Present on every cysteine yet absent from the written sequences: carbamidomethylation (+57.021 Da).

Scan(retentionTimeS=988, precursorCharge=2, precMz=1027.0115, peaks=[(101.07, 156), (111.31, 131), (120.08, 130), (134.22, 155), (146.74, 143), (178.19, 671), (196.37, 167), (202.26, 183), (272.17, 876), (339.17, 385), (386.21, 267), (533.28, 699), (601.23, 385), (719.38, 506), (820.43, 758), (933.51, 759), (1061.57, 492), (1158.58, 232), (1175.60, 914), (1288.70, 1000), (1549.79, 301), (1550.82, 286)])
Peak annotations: 272.17: y2+ +PR; 386.21: y3+ +N; 533.28: y4+ +F; 719.38: y6+ +SV; 820.43: y7+ +T; 933.51: y8+ +L; 1061.57: y9+ +Q; 1175.60: y10+ +N; 1288.70: y11+ +L; 1549.79: y13+ +NF; 1158.58: y10-NH3+; 339.17: b3-H2O+; 601.23: b5-NH3+; 101.07: imm. Q; 120.08: imm. F
Putative IDs:
1. EVQM[Oxidation]NFLNQLTSVFNPR (firm)
Mods: oxidation on M4
Calculated monoisotopic mass: 2052.0099 Da
Intensity explained: 82%
Bonds covered: 10 of 16
Neutral mass: 2052.008 Da
Order taken from the database: E1-M4, N5-F6, S12-V13, P16-R17

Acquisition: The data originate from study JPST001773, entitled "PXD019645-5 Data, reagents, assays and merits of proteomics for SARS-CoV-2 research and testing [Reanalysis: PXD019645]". Protease used: trypsin. The mass spectrometer used for acquisition was Orbitrap Fusion Lumos.